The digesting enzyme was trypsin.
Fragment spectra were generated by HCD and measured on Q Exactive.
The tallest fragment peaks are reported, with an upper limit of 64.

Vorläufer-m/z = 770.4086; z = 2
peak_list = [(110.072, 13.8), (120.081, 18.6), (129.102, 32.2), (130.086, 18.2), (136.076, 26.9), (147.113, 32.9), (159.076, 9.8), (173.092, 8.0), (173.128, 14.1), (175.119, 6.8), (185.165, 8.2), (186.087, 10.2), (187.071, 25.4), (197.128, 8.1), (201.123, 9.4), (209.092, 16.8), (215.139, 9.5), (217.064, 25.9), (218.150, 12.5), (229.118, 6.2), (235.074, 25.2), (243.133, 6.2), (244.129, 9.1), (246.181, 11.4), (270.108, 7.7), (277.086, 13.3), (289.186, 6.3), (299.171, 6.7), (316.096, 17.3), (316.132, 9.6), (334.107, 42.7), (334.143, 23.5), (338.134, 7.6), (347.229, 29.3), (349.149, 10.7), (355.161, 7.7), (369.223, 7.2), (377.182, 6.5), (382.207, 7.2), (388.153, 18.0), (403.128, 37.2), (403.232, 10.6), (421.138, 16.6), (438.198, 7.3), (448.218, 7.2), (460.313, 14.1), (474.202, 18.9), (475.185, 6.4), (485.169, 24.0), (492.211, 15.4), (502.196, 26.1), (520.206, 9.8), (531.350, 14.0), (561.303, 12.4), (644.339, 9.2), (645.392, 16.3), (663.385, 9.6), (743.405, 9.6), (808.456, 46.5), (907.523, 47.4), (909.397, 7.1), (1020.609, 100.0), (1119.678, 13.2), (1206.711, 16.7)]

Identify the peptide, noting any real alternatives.
GEM[+15.9949]SVIVYNALTVK
Probability correct: 0.99

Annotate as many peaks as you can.
147.113: y1 | 246.181: y2 | 347.229: y3 | 460.313: y4 | 531.350: y5 | 645.392: y6 | 808.456: y7 | 907.523: y8 | 1020.609: y9 | 1119.678: y10 | 1206.711: y11 | 187.071: b2 | 334.107: b3 | 421.138: b4 | 520.206: b5 | 129.102: y1-H2O | 130.086: y1-NH3 | 270.108: b3-CH4SO | 316.096: b3-H2O | 403.128: b4-H2O | 502.196: b5-H2O | 159.076: a2 | 492.211: a5 | 173.128: TV-CO internal | 186.087: NA internal | 197.128: LT-H2O internal | 201.123: TV internal | 215.139: LT internal | 217.064: M[+15.9949]S-H2O internal | 235.074: M[+15.9949]S internal | 277.086: EM[+15.9949] internal | 299.171: NAL internal | 316.132: M[+15.9949]SV-H2O internal | 334.143: M[+15.9949]SV internal | 349.149: YNA internal | 377.182: VYN internal | 448.218: VYNA internal | 136.076: imm(Y)

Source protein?
S-layer domain-containing protein (Cthe_2384, A3DI07, Acetivibrio thermocellus), residues 173 to 186.

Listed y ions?
y1, y2, y3, y4, y5, y6, y7, y8, y9, y10 and y11.